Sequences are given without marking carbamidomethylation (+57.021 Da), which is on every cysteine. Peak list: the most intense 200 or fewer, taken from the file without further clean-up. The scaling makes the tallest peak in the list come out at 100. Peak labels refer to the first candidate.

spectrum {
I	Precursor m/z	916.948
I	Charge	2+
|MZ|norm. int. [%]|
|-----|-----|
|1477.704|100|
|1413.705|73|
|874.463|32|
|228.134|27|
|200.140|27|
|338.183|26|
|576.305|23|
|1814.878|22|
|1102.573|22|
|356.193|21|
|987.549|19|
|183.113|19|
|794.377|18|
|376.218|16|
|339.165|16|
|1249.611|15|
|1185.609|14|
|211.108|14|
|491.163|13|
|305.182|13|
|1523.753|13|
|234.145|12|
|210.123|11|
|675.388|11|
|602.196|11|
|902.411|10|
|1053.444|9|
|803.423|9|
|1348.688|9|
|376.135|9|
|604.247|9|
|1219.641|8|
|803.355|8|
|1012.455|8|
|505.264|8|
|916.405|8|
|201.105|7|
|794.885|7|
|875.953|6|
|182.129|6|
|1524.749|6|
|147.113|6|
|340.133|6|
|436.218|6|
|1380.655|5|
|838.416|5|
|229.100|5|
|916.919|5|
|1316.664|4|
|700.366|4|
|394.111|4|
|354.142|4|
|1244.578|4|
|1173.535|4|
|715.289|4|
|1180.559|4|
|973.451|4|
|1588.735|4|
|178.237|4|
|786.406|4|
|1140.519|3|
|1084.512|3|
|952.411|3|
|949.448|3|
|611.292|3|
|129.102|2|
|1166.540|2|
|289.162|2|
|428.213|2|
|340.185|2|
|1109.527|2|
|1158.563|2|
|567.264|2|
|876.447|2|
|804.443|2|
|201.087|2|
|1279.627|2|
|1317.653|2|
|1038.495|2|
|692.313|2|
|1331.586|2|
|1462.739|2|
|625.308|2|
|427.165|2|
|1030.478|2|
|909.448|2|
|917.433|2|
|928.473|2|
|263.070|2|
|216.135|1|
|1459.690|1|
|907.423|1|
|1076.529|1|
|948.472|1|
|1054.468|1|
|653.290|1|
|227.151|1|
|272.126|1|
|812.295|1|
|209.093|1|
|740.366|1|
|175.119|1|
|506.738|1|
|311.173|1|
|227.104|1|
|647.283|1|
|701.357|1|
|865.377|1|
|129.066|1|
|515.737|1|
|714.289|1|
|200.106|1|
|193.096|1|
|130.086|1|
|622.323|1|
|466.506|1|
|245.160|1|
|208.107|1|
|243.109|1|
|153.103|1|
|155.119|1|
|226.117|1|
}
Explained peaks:
m/z 147.113: y1
m/z 234.145: y2
m/z 305.182: y3
m/z 376.218: y4
m/z 505.264: y5
m/z 576.305: y6
m/z 803.423: y8
m/z 874.463: y9
m/z 987.549: y10
m/z 1102.573: y11
m/z 1249.611: y12
m/z 625.308: y12^2
m/z 1380.655: y13
m/z 1477.704: y14
m/z 228.134: b2
m/z 356.193: b3
m/z 1030.478: b9
m/z 129.102: y1-H2O
m/z 130.086: y1-NH3
m/z 216.135: y2-H2O
m/z 786.406: y8-NH3
m/z 1185.609: y12-CH4SO
m/z 1413.705: y14-CH4SO
m/z 1459.690: y14-H2O
m/z 1588.735: y15-NH3
m/z 794.377: y15-H2O^2
m/z 210.123: b2-H2O
m/z 211.108: b2-NH3
m/z 338.183: b3-H2O
m/z 339.165: b3-NH3
m/z 436.218: b4-NH3
m/z 567.264: b5-NH3
m/z 714.289: b6-NH3
m/z 1012.455: b9-H2O
m/z 1140.519: b10-H2O
m/z 200.140: a2
m/z 201.087: internal AE
m/z 201.105: internal PM-CO
m/z 226.117: internal QP
m/z 229.100: internal PM
m/z 263.070: internal M(+15.99)D
m/z 272.126: internal AEA
m/z 376.135: internal PMM(+15.99)
m/z 394.111: internal MM(+15.99)D
m/z 428.213: internal DLAQ
m/z 491.163: internal PMM(+15.99)D
m/z 604.247: internal PMM(+15.99)DL
m/z 794.885: y15-H2O^2 isotope
Hits: {"QVQPMM(+15.99)DLAQVAEAASK": 0.99}
PTMs: oxidation on M6
Chemical formula: C76H129N21O27S2
Calculated mass: 1831.8808 Da
Intensity explained: 70%
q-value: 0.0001
Protein match: Eukaryotic translation initiation factor 3 subunit F (LOC113506587, A0A7E5WWK3)
Protein positions: 179-195
Organism: Trichoplusia ni
Residues the ladder does not order: Q1-V2, Q10-V11

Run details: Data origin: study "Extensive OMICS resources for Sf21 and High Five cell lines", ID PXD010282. Species in the dataset: Spodoptera frugiperda and Trichoplusia ni. Sample conditions: strain: High Five; material: cells; extract: tryptic peptides, high pH reversed-phase prefractionated; method: MaxQuant Andromeda peak list, HCD FTMS. Digestion protease: trypsin. The peak lists were processed by MaxQuant, which moves fragments of known charge to their 1+ m/z.